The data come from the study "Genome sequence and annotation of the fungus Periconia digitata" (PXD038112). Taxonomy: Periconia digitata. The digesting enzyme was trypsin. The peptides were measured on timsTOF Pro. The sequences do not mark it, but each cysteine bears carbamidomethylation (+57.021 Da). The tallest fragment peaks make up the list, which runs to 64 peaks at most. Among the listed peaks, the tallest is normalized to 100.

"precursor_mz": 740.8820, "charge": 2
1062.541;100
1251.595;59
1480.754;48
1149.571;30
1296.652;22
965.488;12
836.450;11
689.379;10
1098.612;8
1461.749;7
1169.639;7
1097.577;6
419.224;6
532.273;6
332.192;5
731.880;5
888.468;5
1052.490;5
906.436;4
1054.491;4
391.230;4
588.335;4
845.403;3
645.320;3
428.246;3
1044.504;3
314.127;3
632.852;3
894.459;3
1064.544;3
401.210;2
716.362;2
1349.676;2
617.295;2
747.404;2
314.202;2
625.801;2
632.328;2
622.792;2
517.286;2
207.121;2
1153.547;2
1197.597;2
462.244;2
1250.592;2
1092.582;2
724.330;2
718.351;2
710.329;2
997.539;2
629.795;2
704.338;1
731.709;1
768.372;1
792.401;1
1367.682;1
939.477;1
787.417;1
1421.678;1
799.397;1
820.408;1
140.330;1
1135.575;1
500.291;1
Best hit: LAFSPEFTAAVEAK, probability 0.99
Modifications: none
Elemental formula: C69H105N15O21
Mass error: -7.8 ppm
Bonds covered: 9 of 13
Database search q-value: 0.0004
Specificity: one end was not made by the enzyme
Residues whose order the peaks leave open: A10-K14
Assigned peaks:
m/z 332.19: b3
m/z 391.23: a4
m/z 401.21: b4-H2O
m/z 419.22: b4
m/z 428.25: y4-H2O
m/z 517.29: y5
m/z 588.34: y6
m/z 645.32: b6
m/z 689.38: y7
m/z 731.88: p-H2O²⁺
m/z 792.40: b7
m/z 836.45: y8
m/z 965.49: y9
m/z 1062.54: y10
m/z 1149.57: y11
m/z 1296.65: y12
m/z 1349.68: y13-H2O
m/z 1367.68: y13
m/z 1480.75: p